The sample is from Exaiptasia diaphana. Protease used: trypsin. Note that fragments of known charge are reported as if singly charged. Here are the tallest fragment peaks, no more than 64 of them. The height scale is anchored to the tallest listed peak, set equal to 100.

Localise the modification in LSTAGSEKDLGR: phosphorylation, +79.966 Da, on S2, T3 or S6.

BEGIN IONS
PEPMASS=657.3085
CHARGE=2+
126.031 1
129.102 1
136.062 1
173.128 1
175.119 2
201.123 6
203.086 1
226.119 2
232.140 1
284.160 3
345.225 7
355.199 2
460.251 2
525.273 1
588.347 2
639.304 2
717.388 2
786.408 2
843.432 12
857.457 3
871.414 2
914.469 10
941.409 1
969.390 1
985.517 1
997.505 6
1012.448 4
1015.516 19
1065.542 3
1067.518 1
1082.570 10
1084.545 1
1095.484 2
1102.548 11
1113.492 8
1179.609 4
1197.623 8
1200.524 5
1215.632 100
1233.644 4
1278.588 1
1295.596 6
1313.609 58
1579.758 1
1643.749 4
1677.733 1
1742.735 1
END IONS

The modification is placed on S6, which gives LSTAGS(+79.97)EKDLGR. Take y8 at 941.409 and y9 at 1012.448: this evidence fits S6 and not T3. The modification must be on S6, not on S2, to fit b2 at 201.123, y9 at 1012.448 and y10 at 1113.492.

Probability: 99%
Peak identities: 173.128 (a2), 175.119 (y1), 201.123 (b2), 232.140 (y2), 284.160 (b3-H2O), 345.225 (y3), 355.199 (b4-H2O), 460.251 (y4), 588.347 (y5), 717.388 (y6), 786.408 (y7-H3PO4), 843.432 (y8-H3PO4), 871.414 (b9-H3PO4), 914.469 (y9-H3PO4), 941.409 (y8), 969.390 (b9), 1012.448 (y9), 1015.516 (y10-H3PO4), 1095.484 (y10-H2O), 1102.548 (y11-H3PO4), 1113.492 (y10), 1200.524 (y11), 1313.609 (p)